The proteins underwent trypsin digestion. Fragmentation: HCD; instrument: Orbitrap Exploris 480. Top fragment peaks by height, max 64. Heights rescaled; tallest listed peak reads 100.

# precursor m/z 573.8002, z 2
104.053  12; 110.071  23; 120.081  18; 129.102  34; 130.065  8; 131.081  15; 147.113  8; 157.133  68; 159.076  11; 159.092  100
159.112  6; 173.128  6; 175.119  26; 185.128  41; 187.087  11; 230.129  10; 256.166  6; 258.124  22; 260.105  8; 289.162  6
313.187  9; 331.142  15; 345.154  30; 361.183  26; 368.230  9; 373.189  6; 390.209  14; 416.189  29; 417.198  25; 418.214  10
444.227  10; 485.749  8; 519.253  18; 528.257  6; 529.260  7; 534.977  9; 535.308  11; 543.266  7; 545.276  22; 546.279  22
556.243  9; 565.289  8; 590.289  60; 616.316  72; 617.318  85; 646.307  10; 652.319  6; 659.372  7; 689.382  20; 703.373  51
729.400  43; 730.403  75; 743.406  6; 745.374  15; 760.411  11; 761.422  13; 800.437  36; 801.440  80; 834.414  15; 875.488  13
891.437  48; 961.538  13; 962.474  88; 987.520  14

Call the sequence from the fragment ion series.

The precursor appears at m/z 573.8002 with charge 2+; its neutral mass is 1145.586 Da.

Series: y; read from: C-terminus; start: water plus a proton (19.018):
y1 175.119: +156.101 = R
y 289.162: +114.043 = a gap consistent with N, or G + G
y 390.209: +101.047 = T
y 519.253: +129.044 = E
y 590.289: +71.036 = A
y 703.373: +113.084 = L/I
y 834.414: +131.041 = M
y 891.437: +57.023 = G
y 962.474: +71.037 = A
Mass difference, last y ion to MH+: 184.12 = a mass that would fit A + L/I

The b-ion series, read from the N-terminus, with a start of 1.007 (one proton):
b2 185.128: +184.121 = a mass that would fit A + L/I
b3 256.166: +71.038 = A
b4 313.187: +57.021 = G
b5 444.227: +131.040 = M

Sequence with mass gaps: [184.121]AGMLAET[114.043]R. Any L could be I.

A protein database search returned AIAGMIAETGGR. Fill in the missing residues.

AI accounts for the 184.121 gap (calc. 184.121).
GG accounts for the 114.043 gap (calc. 114.043).
Calculated mass 1145.586 Da; observed 1145.586 Da.

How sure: confident
Interpreted peaks: 104.053 -> Imm-M; 157.133 -> a2; 175.119 -> y1; 185.128 -> b2; 256.166 -> b3; 260.105 -> int(AGM); 289.162 -> y3; 313.187 -> b4; 373.189 -> int(IAGM); 390.209 -> y4; 444.227 -> b5; 519.253 -> y5; 565.289 -> precursor-NH3²⁺; 590.289 -> y6; 703.373 -> y7; 834.414 -> y8; 891.437 -> y9; 962.474 -> y10
Looks chimeric with: SAWAIAQAGNR/2 at m/z 572.80, with 159.076 -> b2; 345.154 -> b3; 545.276 -> y5; 616.316 -> y6; 729.400 -> y7; 800.437 -> y8